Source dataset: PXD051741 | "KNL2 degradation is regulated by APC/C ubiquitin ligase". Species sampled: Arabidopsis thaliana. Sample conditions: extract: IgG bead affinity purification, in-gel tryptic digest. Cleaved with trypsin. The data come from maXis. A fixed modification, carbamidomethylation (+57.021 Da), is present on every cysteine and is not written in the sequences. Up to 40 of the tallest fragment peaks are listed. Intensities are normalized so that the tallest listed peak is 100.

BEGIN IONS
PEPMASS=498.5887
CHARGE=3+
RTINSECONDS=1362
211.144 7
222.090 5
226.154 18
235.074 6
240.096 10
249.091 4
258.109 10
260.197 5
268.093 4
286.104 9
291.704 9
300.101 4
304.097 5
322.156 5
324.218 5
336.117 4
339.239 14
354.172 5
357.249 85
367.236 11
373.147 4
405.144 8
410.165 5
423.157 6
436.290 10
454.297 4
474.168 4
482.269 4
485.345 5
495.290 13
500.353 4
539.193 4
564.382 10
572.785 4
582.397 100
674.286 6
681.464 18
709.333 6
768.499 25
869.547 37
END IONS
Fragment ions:
mz,ion
260.197,y(2)
357.249,y(3)
485.345,y(4)
582.397,y(5)
291.704,y(5)^2
681.464,y(6)
768.499,y(7)
869.547,y(8)
339.239,y(3)-H2O
286.104,b(3)-H2O
211.144,int. PL
226.154,int. PK
235.074,int. SM(+15.99)
249.091,int. M(+15.99)T
423.157,int. TSSM(+15.99)
436.290,int. PKPL
Putative IDs:
1. DSTSSM(+15.99)TSVPKPLK (99%)
Chemical formula: C62H108N16O24S
Calculated mass: 1492.7443 Da
Precursor mass error: -0.0 ppm
Cleavages seen: 7 of 13
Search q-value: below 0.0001
Observed mass: 1492.744 Da
Residues whose order the peaks leave open: D1-M6, L13-K14